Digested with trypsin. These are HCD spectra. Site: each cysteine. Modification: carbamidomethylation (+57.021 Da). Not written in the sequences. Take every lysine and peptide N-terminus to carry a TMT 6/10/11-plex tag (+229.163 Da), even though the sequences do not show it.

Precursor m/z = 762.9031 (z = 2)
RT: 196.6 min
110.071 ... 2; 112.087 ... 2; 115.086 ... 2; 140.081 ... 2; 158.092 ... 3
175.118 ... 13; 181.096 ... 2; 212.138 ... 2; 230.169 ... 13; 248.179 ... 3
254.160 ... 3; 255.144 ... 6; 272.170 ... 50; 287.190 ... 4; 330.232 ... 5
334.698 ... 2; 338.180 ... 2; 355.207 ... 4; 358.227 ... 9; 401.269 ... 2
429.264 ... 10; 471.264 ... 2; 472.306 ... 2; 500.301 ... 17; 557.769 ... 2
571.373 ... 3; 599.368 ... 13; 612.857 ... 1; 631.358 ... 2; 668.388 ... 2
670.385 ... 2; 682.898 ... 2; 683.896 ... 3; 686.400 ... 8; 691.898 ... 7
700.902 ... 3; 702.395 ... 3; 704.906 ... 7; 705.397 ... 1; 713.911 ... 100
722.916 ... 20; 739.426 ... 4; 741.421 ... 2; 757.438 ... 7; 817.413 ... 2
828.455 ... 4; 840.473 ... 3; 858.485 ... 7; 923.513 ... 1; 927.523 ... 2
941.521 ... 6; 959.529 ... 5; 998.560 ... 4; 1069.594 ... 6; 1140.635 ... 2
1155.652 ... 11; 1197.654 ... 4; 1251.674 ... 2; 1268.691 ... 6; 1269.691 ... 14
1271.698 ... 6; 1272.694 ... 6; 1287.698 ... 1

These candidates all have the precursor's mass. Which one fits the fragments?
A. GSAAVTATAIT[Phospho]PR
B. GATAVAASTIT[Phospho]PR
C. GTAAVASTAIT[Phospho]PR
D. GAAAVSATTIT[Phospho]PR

Best fit: D

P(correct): 99%
Fragment annotation:
713.911: parent-H3PO4²⁺
272.170: y2
500.301: b4
599.368: b5
175.118: y1
230.169: tag ion
1155.652: b11-H3PO4
429.264: b3
358.227: b2
686.400: b6
858.485: b8
757.438: b7
941.521: b9-H2O
1069.594: y11-H3PO4
255.144: y2-NH3
959.529: b9
330.232: a2
287.190: b1
828.455: y8-H3PO4
355.207: y3-H3PO4
998.560: y10-H3PO4
739.426: b7-H2O
158.092: y1-NH3
571.373: a5
254.160: y2-H2O
840.473: b8-H2O
112.087: immonium R-NH3
401.269: a3
927.523: y9-H3PO4
472.306: a4
668.388: b6-H2O
670.385: y6-H3PO4
1140.635: y12-H3PO4
741.421: y7-H3PO4